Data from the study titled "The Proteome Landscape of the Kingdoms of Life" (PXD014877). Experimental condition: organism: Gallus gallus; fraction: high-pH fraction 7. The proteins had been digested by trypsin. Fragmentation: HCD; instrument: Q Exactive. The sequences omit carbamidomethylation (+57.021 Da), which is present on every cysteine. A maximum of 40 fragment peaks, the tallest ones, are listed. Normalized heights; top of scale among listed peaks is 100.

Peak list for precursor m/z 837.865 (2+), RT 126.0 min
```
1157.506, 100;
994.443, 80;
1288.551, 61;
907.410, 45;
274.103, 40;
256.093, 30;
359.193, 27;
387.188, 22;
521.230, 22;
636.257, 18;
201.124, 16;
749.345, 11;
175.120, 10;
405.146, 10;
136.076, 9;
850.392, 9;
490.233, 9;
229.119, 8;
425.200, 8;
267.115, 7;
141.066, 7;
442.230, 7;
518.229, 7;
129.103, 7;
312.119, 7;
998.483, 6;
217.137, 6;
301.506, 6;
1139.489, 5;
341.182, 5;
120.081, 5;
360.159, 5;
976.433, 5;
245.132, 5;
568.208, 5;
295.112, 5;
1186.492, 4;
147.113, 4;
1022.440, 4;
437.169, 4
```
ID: GTDIMYSGTIDCWR
Probability correct: 99%
Modifications: only the fixed ones
Formula: C71H107N19O24S2
Calculated monoisotopic mass: 1673.7178 Da
Cleavages seen: 10 of 13
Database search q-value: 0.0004
Labelled peaks: 136.076 is Imm-Y; 141.066 is b_2-H2O; 175.120 is y_1; 201.124 is int DI-CO; 217.137 is int IM-CO; 229.119 is int DI; 245.132 is int IM; 256.093 is b_3-H2O; 267.115 is int MY-CO; 274.103 is b_3; 295.112 is int MY; 359.193 is a_4; 360.159 is int DIM; 387.188 is b_4; 490.233 is a_5; 518.229 is b_5; 521.230 is y_3; 636.257 is y_4; 749.345 is y_5; 850.392 is y_6; 907.410 is y_7; 976.433 is y_8-H2O; 994.443 is y_8; 1139.489 is y_9-H2O; 1157.506 is y_9; 1288.551 is y_10